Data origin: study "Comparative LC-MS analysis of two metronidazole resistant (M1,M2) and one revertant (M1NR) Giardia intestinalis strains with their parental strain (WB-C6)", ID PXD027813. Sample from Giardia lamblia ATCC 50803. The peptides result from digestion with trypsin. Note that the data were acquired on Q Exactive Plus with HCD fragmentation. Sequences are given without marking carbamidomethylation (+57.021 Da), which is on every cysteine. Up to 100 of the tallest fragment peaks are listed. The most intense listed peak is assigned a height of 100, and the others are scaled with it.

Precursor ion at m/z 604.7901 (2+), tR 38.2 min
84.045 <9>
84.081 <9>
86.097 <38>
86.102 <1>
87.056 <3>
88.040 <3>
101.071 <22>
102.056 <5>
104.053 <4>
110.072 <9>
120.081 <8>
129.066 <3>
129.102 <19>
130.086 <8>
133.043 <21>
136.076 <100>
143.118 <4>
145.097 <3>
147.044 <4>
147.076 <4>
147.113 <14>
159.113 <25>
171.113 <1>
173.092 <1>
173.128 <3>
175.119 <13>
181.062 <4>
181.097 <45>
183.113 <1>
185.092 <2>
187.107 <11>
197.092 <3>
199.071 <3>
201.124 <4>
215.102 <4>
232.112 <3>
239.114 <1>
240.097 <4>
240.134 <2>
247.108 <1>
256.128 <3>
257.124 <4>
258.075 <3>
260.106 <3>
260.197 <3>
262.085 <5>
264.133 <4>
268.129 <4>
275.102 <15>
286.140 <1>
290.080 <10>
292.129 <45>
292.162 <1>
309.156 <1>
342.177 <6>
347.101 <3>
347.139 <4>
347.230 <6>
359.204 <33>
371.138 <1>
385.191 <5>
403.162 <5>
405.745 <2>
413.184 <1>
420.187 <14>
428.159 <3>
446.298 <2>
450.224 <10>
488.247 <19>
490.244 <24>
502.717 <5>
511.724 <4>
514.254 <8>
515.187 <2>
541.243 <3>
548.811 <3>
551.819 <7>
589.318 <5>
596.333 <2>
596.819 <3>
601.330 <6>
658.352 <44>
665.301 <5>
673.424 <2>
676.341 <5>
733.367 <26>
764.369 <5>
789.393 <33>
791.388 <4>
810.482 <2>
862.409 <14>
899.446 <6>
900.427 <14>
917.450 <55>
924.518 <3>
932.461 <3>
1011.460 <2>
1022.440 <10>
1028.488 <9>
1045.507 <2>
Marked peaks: immonium E-H2O at 84.045; immonium L/I at 86.097; immonium Q at 101.071; immonium E at 102.056; immonium M at 104.053; immonium Y at 136.076; internal GI-CO at 143.118; internal GI at 171.113; y1 at 175.119; internal PS at 185.092; internal QM-CO at 232.112; internal QQ at 257.124; internal QM at 260.106; a2 at 264.133; b2-NH3 at 275.102; b2 at 292.129; y5-H2O 2+ at 292.162; y3-NH3 at 342.177; y3 at 359.204; b3-NH3 at 403.162; b3 at 420.187; y8-H2O 2+ at 450.224; y4 at 488.247; y9-H2O 2+ at 514.254; y5 at 601.330; y6 at 658.352; y7 at 789.393; y8-H2O at 899.446; y8-NH3 at 900.427; y8 at 917.450; y9-NH3 at 1028.488; y9 at 1045.507
Candidate peptides: {"YQQMGIEPSR": "high"}
PTMs: none
Molecular formula: C51H81N15O17S
Protein: AAA family ATPase (GL50803_0016867, A8BUY7)
Residues: 532-541
Protein's organism: Giardia intestinalis
Neutral mass: 1207.566 Da
Residues the ladder does not order: P8-S9
Likely also present: SVCEGSVPSMR (2+), giving b2 at 187.107; b3 at 347.139; y4 at 490.244; y6 at 676.341; y7 at 733.367; y8 at 862.409; y9 at 1022.440